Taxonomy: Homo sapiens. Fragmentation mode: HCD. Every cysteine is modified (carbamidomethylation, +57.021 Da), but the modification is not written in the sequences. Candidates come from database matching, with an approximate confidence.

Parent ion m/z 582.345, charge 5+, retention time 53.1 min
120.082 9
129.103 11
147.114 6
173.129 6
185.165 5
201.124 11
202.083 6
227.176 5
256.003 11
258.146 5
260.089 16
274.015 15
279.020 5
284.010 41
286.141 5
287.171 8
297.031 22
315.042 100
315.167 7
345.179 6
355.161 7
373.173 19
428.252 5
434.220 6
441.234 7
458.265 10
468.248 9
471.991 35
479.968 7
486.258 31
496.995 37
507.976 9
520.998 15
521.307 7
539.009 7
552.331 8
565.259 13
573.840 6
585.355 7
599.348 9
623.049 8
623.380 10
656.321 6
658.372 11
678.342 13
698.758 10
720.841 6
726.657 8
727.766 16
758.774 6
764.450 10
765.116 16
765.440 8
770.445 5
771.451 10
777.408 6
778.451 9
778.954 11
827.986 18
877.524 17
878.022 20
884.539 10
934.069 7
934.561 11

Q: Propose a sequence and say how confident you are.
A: LSGDLLQSGGLLVVSKGGDKVLLHFVQK
Conf.: firm, 99%

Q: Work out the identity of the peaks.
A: 120.08 [Imm-F], 129.10 [y1-H2O], 147.11 [y1], 173.13 [a2], 201.12 [b2], 202.08 [internal-SGG], 258.15 [b3], 260.09 [internal-SGD], 286.14 [internal-GDL], 315.17 [internal-SGGL], 345.18 [a4], 355.16 [b4-H2O], 373.17 [b4], 458.27 [a5], 468.25 [b5-H2O], 486.26 [b5], 521.31 [y4], 552.33 [y15(3+)], 585.36 [y16(3+)], 599.35 [b6], 623.05 [y17(3+)], 623.38 [y17(3+) iso1], 658.37 [y5], 698.76 [y20(3+)], 727.77 [y21(3+)], 770.45 [y22(3+)], 771.45 [y6], 778.45 [y14(2+)], 778.95 [y14(2+) iso1], 827.99 [y15(2+)], 877.52 [y16(2+)], 878.02 [y16(2+) iso1], 884.54 [y7], 934.07 [y17(2+)]

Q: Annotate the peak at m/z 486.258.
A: m/z 486.258 = b5; the first 5 residues (LSGDL), charge 1+.

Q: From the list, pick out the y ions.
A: y1, y4, y5, y6, y7, y14, y15, y16, y17, y20, y21 and y22.

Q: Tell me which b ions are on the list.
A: b2, b3, b4, b5 and b6.

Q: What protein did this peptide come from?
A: Prostamide/prostaglandin F synthase (PRXL2B, Q8TBF2), residues 138 to 165.